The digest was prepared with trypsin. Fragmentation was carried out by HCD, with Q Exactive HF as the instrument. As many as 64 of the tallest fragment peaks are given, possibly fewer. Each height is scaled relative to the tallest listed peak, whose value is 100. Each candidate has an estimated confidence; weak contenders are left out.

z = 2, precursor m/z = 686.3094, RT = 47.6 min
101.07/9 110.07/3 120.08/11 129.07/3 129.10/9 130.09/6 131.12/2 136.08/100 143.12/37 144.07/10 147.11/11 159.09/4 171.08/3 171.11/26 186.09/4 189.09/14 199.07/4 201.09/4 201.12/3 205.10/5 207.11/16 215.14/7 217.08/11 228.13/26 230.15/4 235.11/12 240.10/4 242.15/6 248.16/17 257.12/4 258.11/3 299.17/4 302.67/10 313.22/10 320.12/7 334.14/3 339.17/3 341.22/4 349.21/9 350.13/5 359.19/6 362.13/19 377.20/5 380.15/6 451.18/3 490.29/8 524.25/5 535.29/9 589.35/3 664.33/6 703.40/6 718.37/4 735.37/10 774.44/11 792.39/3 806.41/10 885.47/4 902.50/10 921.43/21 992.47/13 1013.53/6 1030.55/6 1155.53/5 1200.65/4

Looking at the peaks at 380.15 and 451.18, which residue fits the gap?
The step is 71.03; alanine (A) has residue mass 71.04 and matches it.

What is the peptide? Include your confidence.
* DTYADAAEWTTK, 99%

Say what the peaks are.
136.08 is immonium Y, 921.43 is y8, 362.13 is b3-H2O, 248.16 is y2, 207.11 is internal-YA-CO, 189.09 is a2, 992.47 is y9, 235.11 is internal-YA, 147.11 is y1, 217.08 is b2, 806.41 is y7, 735.37 is y6, 535.29 is y4, 129.10 is y1-H2O, 349.21 is y3, 664.33 is y5, 130.09 is y1-NH3, 380.15 is b3, 1155.53 is y10, 350.13 is internal-YAD, 159.09 is immonium W, 230.15 is y2-H2O, 199.07 is b2-H2O, 201.09 is internal-AE, 258.11 is internal-ADA, 451.18 is b4

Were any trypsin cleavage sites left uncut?
Zero missed sites.